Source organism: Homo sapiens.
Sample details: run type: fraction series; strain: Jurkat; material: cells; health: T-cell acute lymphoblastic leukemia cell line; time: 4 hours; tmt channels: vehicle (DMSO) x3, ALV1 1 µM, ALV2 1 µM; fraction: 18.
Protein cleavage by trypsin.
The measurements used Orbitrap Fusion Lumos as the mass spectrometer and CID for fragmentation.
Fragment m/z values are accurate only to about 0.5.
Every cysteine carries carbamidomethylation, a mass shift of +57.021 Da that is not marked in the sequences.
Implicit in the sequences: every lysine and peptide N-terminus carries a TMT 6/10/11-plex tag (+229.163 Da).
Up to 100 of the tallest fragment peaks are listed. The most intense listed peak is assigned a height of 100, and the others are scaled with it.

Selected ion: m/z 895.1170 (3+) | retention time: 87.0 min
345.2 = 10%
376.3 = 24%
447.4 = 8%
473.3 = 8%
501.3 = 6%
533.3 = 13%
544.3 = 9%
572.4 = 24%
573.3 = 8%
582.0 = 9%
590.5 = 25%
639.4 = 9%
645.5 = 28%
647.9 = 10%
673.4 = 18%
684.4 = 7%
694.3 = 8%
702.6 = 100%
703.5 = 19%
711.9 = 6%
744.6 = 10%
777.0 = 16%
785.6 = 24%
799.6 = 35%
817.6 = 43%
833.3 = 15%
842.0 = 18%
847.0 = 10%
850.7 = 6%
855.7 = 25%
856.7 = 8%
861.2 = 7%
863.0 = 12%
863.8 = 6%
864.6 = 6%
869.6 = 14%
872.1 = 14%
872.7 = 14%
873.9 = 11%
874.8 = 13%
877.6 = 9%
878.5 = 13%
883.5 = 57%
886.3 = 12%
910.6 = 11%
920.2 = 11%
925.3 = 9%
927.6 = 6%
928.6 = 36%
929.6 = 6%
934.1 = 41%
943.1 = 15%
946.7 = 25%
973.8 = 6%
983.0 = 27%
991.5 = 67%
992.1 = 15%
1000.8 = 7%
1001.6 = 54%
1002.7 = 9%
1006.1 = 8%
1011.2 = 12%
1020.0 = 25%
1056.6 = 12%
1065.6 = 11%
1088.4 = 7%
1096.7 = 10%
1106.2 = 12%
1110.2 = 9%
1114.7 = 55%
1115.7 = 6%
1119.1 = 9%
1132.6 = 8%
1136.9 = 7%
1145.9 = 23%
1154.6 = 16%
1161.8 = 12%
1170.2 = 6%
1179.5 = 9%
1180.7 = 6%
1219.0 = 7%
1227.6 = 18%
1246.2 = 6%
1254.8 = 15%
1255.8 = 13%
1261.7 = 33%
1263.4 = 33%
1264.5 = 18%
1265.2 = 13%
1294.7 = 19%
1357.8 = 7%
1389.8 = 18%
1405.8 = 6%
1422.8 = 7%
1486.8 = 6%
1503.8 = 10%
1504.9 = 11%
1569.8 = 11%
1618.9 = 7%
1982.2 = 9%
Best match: DQVTAQEIFQDNHE[-18.0106]DGPTAK
Reliability: 0.50
Runners-up: DQVTAQEIFQDNHED[-18.0106]GPTAK [0.40]
Positional isomers that this scan does not fully resolve.
Matched peaks under the best match: y5 702.6; b15++ 991.5; b8 1114.7; b7 1001.6; y6 817.6; b14++ 934.1; y7 928.6; y6-H2O 799.6; b9 1261.7; y4 645.5; y9++ 590.5; b16++ 1020.0; y1 376.3; y12++ 785.6; b3 572.4; b19-H2O++ 1145.9; y5 M+1 703.5; y10 1294.7; y13++ 842.0; b10 1389.8; b4 673.4; b19++ 1154.6; b13-H2O++ 869.6; b6 872.7; b13++ 878.5; y17++ 1056.6; b16-H2O++ 1011.2; y18++ 1106.2; y12 1569.8; y8 1065.6; b11 1504.9; y7-H2O 910.6; b5 744.6; b1 345.2; b8-H2O 1096.7; y10++ 647.9; b18++ 1119.1; b7 M+1 1002.7; y9 1179.5; a3 544.3; b18-H2O++ 1110.2; y2 447.4; b2 473.3; y16++ 1006.1; b3 M+1 573.3; b12 1618.9; y11 1422.8; y19++ 1170.2; y11-NH3 1405.8; y11++ 711.9; y9 M+1 1180.7; b7++ 501.3; b11-H2O 1486.8; b8 M+1 1115.7; y7 M+1 929.6